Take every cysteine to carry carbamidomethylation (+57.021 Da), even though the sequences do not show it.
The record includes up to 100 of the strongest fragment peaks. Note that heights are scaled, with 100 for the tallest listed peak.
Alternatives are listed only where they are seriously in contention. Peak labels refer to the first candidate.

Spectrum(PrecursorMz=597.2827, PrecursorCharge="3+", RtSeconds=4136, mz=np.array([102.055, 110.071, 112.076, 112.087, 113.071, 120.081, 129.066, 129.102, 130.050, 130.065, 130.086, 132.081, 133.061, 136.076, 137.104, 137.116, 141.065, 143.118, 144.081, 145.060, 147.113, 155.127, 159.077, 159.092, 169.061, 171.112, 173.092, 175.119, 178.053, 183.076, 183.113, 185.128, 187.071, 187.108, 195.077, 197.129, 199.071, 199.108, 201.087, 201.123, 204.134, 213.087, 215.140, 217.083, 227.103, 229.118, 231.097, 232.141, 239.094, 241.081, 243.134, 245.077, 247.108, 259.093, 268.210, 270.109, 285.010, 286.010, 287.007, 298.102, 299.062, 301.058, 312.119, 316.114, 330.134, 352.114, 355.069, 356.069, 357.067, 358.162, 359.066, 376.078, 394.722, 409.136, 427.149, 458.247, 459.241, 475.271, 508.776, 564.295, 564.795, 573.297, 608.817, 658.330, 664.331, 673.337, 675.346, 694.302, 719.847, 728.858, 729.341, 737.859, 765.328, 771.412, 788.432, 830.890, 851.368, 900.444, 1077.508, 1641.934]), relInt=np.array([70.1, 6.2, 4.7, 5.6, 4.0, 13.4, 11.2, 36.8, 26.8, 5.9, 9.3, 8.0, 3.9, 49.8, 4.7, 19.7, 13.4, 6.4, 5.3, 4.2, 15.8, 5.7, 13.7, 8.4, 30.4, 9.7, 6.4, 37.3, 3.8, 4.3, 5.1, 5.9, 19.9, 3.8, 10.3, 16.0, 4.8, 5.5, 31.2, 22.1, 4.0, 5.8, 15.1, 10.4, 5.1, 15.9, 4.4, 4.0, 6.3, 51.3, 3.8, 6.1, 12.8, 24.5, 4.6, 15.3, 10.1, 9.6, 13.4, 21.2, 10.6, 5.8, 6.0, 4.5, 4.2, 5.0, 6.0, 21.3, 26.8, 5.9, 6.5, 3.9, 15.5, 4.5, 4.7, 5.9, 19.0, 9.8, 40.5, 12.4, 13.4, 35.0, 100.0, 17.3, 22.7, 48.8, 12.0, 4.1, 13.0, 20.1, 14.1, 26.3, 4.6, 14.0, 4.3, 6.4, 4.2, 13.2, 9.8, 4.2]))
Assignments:
mz,ion
175.119,y1
475.271,y4
675.346,y6
788.432,y7
394.722,y7(2+)
459.241,y8(2+)
508.776,y9(2+)
573.297,y10(2+)
608.817,y11(2+)
673.337,y12(2+)
737.859,y13(2+)
830.890,y15(2+)
187.071,b2
316.114,b3
458.247,y4-NH3
658.330,y6-NH3
771.412,y7-NH3
900.444,y8-NH3
564.295,y10-H2O(2+)
664.331,y12-H2O(2+)
728.858,y13-H2O(2+)
729.341,y13-NH3(2+)
169.061,b2-H2O
298.102,b3-H2O
427.149,b4-H2O
102.055,a1
159.077,a2
145.060,internal SG
173.092,internal EA-CO
183.076,internal EA-H2O
185.128,internal LA
199.071,internal ES-H2O
201.087,internal EA
201.123,internal EV-CO
215.140,internal EL-CO
217.083,internal ES
229.118,internal EV
231.097,internal EE-CO
241.081,internal EE-H2O
243.134,internal EL
259.093,internal EE
358.162,internal EVE
112.087,immonium R-NH3
564.795,y10-H2O(2+) isotope
Proposed peptide: EGEEEAEVELAESGRR (prob. 99%)
Modifications: none
Formula: C71H116N22O32
Theoretical neutral mass: 1788.8126 Da
Mass error: +7.6 ppm
Share of listed intensity explained: 61%
Source protein: Myosin-14 (MYH14, Q7Z406)
Location: 73-88
Protein's organism: Homo sapiens

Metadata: Organism: Homo sapiens. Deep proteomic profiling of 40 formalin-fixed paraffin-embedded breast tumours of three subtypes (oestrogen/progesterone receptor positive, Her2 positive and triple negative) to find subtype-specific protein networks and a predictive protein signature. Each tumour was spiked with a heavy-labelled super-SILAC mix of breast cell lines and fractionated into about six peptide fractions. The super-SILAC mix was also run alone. The sample: material: breast tumour tissue (FFPE) spiked with super-SILAC mix. Frag. method: HCD.